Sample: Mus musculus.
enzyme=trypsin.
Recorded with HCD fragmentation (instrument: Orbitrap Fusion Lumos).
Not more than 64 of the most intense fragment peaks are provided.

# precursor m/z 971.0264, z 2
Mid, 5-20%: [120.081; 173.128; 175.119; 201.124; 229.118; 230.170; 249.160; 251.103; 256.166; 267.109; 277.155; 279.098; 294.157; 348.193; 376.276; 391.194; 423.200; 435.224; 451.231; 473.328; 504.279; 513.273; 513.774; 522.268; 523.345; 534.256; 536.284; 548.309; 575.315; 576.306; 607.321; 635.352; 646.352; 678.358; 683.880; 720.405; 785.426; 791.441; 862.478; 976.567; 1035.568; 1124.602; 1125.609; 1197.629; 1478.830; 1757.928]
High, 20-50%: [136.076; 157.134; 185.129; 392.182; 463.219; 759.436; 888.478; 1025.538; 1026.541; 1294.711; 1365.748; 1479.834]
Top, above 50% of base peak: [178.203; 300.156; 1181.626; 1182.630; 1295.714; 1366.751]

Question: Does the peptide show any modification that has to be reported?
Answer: No.

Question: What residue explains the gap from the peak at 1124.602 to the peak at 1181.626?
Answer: A difference of 57.024 is observed; it matches glycine (G), residue mass 57.021.

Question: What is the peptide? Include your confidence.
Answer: {"ALDYLAIGVHELAAISER": "high, 99%"}

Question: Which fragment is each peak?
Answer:
136.076 immonium Y
157.134 a2
173.128 IS-CO internal
175.119 y1
185.129 b2
201.124 IS internal
229.118 LD internal
249.160 YL-CO internal
251.103 DY-CO internal
256.166 LAA internal
267.109 HE internal
277.155 YL internal
279.098 DY internal
294.157 GVH internal
300.156 b3
348.193 YLA internal
391.194 y3
392.182 LDY internal
423.200 GVHE internal
435.224 a4
451.231 HELA internal
463.219 b4
504.279 y4
513.273 y9 2+
513.774 y9 2+ M+1
548.309 a5
575.315 y5
576.306 b5
646.352 y6
683.880 b13 2+
759.436 y7
888.478 y8
1025.538 y9
1026.541 y9 M+1
1035.568 b10-H2O
1124.602 y10
1181.626 y11
1294.711 y12
1365.748 y13
1366.751 b13
1478.830 y14